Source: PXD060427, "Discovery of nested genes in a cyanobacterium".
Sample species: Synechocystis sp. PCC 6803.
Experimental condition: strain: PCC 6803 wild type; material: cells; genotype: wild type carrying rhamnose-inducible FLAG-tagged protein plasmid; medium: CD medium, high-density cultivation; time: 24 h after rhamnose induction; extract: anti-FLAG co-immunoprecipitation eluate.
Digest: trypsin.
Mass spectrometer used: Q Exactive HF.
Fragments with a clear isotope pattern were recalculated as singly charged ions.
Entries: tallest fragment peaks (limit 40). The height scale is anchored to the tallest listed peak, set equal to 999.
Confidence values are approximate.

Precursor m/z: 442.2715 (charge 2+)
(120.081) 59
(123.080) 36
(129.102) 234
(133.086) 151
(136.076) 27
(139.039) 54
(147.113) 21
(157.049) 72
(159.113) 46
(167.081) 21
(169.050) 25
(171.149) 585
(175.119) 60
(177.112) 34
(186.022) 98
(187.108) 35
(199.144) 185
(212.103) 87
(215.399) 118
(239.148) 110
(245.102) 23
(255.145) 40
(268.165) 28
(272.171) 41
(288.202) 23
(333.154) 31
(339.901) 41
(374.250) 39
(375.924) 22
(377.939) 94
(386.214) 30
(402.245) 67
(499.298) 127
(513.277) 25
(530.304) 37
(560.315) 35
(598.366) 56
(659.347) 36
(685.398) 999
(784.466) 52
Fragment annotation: 175.119 y1; 272.171 y2; 386.214 y3; 499.298 y4; 598.366 y5; 685.398 y6; 784.466 y7; 199.144 b2; 255.145 y2-NH3; 268.165 b3-H2O; 171.149 a2; 159.113 int. VS-CO; 187.108 int. VS; 212.103 int. NP
Proposed sequence: VVSVINPR (99%)
Theoretical neutral mass: 882.5287 Da; Mass error: -0.3 ppm; Intensity explained: 61%; Cleavages seen: 7 of 7; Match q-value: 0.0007; Protein: Sll0529 protein (sll0529, Q55517); Protein positions: 630-637; Organism: Synechocystis sp.; Precursor neutral mass: 882.528 Da; Residues whose order the peaks leave open: none